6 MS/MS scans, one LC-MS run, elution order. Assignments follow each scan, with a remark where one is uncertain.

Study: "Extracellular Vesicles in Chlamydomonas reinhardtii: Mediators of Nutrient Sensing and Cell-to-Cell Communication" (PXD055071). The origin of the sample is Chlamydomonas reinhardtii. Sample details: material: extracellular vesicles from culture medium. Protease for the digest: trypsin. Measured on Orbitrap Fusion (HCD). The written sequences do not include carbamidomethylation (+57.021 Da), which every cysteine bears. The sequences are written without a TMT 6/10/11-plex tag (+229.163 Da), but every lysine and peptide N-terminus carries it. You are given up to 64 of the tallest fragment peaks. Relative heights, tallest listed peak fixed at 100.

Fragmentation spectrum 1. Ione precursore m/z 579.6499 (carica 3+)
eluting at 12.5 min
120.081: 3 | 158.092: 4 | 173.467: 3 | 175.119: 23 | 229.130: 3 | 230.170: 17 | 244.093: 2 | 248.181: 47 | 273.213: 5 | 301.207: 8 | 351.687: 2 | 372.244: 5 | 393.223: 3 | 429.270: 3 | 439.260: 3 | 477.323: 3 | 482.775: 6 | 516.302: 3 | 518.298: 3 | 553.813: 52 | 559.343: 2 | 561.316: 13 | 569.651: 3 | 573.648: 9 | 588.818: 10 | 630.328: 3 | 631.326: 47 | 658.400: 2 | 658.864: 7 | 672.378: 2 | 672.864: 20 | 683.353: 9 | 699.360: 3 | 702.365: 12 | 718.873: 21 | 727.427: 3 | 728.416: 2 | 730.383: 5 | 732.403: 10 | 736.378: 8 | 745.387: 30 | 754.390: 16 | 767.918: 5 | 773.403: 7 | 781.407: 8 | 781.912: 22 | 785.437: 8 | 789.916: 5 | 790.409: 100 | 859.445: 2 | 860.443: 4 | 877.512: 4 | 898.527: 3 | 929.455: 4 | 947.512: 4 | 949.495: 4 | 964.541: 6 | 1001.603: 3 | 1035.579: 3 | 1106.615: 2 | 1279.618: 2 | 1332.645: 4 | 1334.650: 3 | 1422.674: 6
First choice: unknown

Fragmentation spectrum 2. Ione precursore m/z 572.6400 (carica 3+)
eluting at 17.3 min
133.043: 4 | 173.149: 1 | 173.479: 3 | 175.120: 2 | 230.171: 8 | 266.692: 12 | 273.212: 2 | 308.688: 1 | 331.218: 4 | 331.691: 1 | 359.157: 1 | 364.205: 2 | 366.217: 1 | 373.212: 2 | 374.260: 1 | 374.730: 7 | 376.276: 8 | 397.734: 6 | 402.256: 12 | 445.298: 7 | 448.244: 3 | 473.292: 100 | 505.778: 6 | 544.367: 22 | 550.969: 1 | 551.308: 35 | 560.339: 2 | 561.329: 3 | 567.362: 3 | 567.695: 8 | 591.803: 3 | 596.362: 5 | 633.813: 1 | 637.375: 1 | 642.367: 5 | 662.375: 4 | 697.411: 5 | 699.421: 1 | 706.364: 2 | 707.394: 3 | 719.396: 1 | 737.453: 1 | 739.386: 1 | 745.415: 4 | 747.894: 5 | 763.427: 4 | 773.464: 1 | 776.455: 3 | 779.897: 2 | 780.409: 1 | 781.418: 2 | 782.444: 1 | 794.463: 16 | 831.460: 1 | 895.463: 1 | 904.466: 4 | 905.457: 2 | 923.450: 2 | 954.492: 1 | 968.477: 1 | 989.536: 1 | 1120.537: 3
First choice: LTM(ox)DFDTN(deam)KR (0.25); something else (0.75)
Marked peaks: 175.12 y1 | 230.17 whole tag | 266.69 y2^2+ | 366.22 y4-NH3^2+ | 374.73 y4^2+ | 505.78 y6^2+ | 551.31 precursor-CH4SO^3+ | 642.37 b4-CH4SO | 706.36 b4 | 904.47 b6-CH4SO | 1120.54 b8-CH4SO

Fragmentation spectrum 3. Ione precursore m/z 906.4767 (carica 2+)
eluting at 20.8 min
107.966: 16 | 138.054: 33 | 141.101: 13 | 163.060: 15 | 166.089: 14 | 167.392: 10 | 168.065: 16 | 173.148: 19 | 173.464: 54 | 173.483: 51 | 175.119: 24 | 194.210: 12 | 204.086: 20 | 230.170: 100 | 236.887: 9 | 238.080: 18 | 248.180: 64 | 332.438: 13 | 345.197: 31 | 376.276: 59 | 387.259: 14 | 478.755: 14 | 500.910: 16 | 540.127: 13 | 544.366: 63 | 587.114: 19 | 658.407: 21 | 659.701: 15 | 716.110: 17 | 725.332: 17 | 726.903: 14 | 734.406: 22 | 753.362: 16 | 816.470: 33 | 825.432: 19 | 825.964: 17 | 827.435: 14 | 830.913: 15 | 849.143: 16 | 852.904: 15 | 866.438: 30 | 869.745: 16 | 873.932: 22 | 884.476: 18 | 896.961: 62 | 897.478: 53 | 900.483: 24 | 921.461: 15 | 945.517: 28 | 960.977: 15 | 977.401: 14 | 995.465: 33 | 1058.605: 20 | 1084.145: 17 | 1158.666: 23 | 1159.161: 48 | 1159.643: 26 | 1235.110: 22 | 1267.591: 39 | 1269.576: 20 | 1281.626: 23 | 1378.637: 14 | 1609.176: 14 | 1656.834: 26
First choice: DFCTLEGTNPAK as its M+1 isotope (0.99)
Chemical formula: C73[13C]8H129N17[15N]2O25S
Cleavages seen: 8 of 11
Order taken from the database: F2-C3, G7-T8, P10-A11
Marked peaks: 230.17 whole tag | 345.20 b1 | 376.28 y1 | 544.37 y3 | 658.41 y4 | 816.47 y6 | 866.44 b5 | 896.96 precursor-H2O^2+ | 945.52 y7 | 995.47 b6 | 1058.61 y8 | 1159.64 y9 | 1267.59 b9

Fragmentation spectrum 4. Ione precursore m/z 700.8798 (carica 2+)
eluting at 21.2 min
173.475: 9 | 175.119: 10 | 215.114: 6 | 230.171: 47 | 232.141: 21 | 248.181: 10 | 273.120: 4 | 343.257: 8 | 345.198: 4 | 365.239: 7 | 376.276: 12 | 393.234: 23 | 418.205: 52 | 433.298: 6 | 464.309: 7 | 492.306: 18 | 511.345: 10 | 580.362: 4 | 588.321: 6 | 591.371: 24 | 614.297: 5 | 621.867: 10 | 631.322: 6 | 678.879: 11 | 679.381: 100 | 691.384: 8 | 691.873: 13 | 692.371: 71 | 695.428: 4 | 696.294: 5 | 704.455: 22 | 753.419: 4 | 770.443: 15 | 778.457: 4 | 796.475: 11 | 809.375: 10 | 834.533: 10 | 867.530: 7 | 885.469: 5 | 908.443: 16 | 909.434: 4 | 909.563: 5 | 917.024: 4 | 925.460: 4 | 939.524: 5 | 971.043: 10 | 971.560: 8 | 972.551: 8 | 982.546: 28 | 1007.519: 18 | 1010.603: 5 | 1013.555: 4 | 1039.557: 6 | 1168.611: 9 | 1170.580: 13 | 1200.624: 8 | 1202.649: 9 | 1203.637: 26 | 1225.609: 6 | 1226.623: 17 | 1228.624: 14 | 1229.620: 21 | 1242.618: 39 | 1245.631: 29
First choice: YVVLYDGEGR as its M+1 isotope (0.99)
Chemical formula: C61[13C]4H99N14[15N]O19
Cleavages seen: 7 of 9
Order taken from the database: Y5-D6, G7-E8
Marked peaks: 175.12 y1 | 215.11 y2-NH3 | 230.17 whole tag | 232.14 y2 | 365.24 a1 | 393.23 b1 | 418.21 y4 | 464.31 a2 | 492.31 b2 | 591.37 b3 | 696.29 y6 | 704.46 b4 | 809.38 y7 | 908.44 y8 | 982.55 b6 | 1007.52 y9 | 1168.61 b8

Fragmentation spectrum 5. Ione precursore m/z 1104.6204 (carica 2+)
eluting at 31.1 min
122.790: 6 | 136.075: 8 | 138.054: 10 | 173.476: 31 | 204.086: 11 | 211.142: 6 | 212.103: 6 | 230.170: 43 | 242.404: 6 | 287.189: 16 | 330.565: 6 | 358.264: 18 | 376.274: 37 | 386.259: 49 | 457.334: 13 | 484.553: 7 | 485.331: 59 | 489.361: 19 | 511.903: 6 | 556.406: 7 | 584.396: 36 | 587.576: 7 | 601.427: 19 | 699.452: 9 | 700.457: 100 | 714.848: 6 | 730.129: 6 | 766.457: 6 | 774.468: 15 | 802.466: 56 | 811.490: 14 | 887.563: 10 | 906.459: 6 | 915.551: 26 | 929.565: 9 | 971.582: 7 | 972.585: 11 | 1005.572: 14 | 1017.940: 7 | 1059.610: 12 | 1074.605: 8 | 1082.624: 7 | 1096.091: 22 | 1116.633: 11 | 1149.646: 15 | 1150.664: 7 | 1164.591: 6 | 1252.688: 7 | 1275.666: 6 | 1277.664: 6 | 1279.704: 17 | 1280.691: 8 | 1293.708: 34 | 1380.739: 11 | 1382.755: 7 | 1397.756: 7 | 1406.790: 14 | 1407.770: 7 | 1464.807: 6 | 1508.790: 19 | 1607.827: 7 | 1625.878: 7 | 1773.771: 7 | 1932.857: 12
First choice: GVVVW(diox)IGSGYTQPNLK (0.90)
Chemical formula: C96[13C]8H164N22[15N]2O28
Cleavages seen: 14 of 15
Order taken from the database: P13-N14
Marked peaks: 136.08 imm(Y) | 212.10 int(PN) | 230.17 whole tag | 287.19 b1 | 358.26 a2 | 376.27 y1 | 386.26 b2 | 457.33 a3 | 485.33 b3 | 489.36 y2 | 556.41 a4 | 584.40 b4 | 700.46 y4 | 774.47 a5 | 802.47 b5 | 811.49 y5-NH3 | 887.56 a6 | 915.55 b6 | 929.57 y6 | 972.59 b7 | 1059.61 b8 | 1074.61 y7-H2O | 1096.09 precursor-NH3^2+ | 1116.63 b9 | 1149.65 y8 | 1275.67 y10-H2O | 1279.70 b10 | 1293.71 y10 | 1380.74 b11 | 1406.79 y11 | 1508.79 b12 | 1607.83 y12-NH3

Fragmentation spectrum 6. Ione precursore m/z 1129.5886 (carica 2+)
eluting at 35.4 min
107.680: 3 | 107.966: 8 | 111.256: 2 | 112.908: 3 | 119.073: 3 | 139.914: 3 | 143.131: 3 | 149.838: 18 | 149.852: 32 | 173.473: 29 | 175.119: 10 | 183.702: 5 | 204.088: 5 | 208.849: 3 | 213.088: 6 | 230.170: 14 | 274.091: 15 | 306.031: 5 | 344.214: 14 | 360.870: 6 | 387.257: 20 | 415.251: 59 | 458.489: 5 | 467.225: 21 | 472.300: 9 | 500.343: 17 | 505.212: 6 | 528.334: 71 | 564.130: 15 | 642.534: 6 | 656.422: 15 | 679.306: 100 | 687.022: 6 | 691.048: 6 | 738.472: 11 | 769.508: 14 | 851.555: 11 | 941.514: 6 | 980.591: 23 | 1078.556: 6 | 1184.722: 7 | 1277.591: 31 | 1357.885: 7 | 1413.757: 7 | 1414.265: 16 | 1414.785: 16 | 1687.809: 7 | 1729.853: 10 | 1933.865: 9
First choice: NALPLLEPWVTDPDYER as its M+1 isotope (0.99)
Chemical formula: C101[13C]4H158N23[15N]O31
Cleavages seen: 9 of 16
Order taken from the database: P4-L5, P8-D12, P13-D14, Y15-E16
Marked peaks: 175.12 y1 | 213.09 int(DP) | 230.17 whole tag | 344.21 b1 | 387.26 a2 | 415.25 b2 | 467.23 y3 | 500.34 a3 | 528.33 b3 | 679.31 y5 | 738.47 b5 | 851.56 b6 | 980.59 b7 | 1277.59 y10 | 1729.85 y14